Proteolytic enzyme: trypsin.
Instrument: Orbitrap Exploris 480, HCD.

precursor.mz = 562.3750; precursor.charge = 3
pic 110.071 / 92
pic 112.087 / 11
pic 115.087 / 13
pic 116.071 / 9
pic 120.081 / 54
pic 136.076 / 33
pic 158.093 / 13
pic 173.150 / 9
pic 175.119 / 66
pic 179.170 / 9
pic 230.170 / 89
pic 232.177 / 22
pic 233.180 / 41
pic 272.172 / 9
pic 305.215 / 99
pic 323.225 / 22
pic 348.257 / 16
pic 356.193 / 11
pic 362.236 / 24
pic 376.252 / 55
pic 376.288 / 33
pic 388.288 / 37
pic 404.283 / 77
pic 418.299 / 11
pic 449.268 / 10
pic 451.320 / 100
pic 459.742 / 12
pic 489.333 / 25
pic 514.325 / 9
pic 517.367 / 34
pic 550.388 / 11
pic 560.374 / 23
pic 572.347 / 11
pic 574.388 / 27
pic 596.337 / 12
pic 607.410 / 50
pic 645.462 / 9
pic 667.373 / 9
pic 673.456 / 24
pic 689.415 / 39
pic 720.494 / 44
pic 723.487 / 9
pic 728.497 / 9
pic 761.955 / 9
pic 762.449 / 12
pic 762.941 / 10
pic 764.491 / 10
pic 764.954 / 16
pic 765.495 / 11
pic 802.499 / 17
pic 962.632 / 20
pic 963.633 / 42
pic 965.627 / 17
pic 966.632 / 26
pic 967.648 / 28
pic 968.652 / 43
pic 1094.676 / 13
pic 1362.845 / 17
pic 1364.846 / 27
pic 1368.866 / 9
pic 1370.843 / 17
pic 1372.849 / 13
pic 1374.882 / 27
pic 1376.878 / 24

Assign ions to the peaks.
305.215  cleaved tag
348.257  a1
376.252  b1
451.320  y1
489.333  b2
560.374  b3
689.415  b4
802.499  b5

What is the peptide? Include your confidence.
[+304.2071]-AIAEIK[+304.2071]K[+304.2071]
Confidence: almost certain

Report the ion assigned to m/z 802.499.
m/z 802.499 is due to b5, that is, the first 5 residues (AIAEI), charge 1+.

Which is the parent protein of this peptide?
Succinate dehydrogenase [ubiquinone] iron-sulfur subunit, mitochondrial (SDHB, P21912), residues 262 to 268; the same sequence is also encoded elsewhere (other genes: 1).

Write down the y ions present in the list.
y1.